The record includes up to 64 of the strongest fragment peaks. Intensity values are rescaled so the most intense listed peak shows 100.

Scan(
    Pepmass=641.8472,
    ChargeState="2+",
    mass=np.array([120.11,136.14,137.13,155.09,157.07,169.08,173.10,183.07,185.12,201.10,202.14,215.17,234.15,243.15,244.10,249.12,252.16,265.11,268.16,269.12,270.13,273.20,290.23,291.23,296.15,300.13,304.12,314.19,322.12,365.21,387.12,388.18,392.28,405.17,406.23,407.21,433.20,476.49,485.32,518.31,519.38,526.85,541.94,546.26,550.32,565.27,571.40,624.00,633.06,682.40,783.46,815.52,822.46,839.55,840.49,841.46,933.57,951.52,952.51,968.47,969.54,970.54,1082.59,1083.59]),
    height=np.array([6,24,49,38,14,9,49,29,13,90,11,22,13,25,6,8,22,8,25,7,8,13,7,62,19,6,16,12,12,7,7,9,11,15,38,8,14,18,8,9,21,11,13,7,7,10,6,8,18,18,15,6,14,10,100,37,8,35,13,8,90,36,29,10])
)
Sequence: EAIEGTYIDK[Label:13C(6)15N(2)]K[Label:13C(6)15N(2)] [firm, 99%]
Mods: a heavy SILAC label on K10 and a heavy SILAC label on K11; Elemental formula: C44[13C]12H91N9[15N]4O20; Precursor error: +0.9 ppm; Bond coverage: 9 of 10; Protein: Small ribosomal subunit protein uS17 (RPS11, P62280); Residues the ladder does not order: E1-A2
Assigned peaks: imm Y at 136.14; y1-H2O at 137.13; y1 at 155.09; a2 at 173.10; b2-H2O at 183.07; b2 at 201.10; y2-H2O at 273.20; y2 at 291.23; b3-H2O at 296.15; b3 at 314.19; y6 2+ at 392.28; y3 at 406.23; y3 isotope at 407.21; y8 2+ at 485.32; y4 at 519.38; y9 2+ at 541.94; parent-H2O 2+ at 633.06; y5 at 682.40; y6 at 783.46; y7-H2O at 822.46; y7 at 840.49; y7 isotope at 841.46; y8 at 969.54; y8 isotope at 970.54; y9 at 1082.59; y9 isotope at 1083.59

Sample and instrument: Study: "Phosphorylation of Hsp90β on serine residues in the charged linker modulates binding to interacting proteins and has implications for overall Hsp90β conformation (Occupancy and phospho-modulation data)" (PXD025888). organism=Homo sapiens. Instrument used: Orbitrap Fusion. Expect fragment mass errors of up to 0.5 m/z.